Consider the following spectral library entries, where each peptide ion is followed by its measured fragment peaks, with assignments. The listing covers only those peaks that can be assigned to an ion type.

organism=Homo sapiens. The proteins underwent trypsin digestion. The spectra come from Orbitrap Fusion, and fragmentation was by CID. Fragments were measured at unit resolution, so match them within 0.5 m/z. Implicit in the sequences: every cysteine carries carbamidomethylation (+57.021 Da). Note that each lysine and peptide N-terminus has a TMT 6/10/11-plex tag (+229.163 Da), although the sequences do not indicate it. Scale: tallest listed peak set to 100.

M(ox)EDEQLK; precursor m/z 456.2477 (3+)
picco 309.4: 15 (y3++); picco 375.5: 27 (b4++); picco 376.3: 100 (y1+); picco 430.9: 25 (b5-H2O++); picco 439.9: 71 (b5++); picco 489.4: 47 (y2+);
picco 490.3: 6 (y2+ M+1); picco 506.3: 4 (b2+); picco 617.4: 4 (y3+); picco 621.2: 10 (b3+); picco 750.2: 13 (b4+); picco 878.6: 35 (b5+)
Probability correct: 99%